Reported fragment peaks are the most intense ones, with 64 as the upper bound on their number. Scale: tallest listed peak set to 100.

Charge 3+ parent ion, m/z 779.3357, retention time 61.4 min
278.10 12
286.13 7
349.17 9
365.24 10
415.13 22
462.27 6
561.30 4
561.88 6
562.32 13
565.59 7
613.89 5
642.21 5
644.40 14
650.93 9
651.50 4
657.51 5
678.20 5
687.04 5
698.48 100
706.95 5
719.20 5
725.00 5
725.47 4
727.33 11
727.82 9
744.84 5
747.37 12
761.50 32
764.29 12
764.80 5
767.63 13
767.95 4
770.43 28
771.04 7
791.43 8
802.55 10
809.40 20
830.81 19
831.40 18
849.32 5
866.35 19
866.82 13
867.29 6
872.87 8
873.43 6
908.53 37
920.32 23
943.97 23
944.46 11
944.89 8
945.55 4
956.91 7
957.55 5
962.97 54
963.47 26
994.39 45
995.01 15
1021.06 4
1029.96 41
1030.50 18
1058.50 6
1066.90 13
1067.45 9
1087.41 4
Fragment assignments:
- 809.40: y(7)
- 872.87: y(14)(2+)
- 908.53: y(15)(2+) +A
- 943.97: y(16)(2+) +A
- 994.39: y(17)(2+) +T
- 1029.96: y(18)(2+) +A
- 278.10: b(2) +YN
- 349.17: b(3) +A
- 706.95: b(12)(2+)
- 764.29: b(13)(2+) +D
- 1066.90: b(18)(2+)
- 727.33: a(7)
- 791.43: y(13)(2+) or y(7)-H2O
Proposed peptide: YNATAAYC[Carbamidomethyl]HFGRDPYTEDGK (0.99)
Mods: carbamidomethylation on C8
Chemical formula: C102H142N28O34S
Monoisotopic mass: 2334.9964 Da
Bond coverage: 8 of 19
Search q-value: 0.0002
Protein match: methionine adenosyltransferase (AB1Y20_005107, A0AB34J5M7)
Location: 415-434
Organism: Prymnesium parvum
Measured neutral mass: 2334.985 Da
Order taken from the database: Y1-N2, Y7-R12, P14-D18, G19-K20

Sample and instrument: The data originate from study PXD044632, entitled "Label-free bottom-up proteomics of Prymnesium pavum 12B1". The material is from Prymnesium parvum. Recorded for this sample: strain: 12B1; material: lyophilized cell pellet; extract: tryptic peptides (urea/SDS lysate). Protein cleavage by trypsin. Instrument used: Orbitrap Fusion. Fragmentation used: CID. Fragment masses are of low resolution, good to about 0.5 m/z.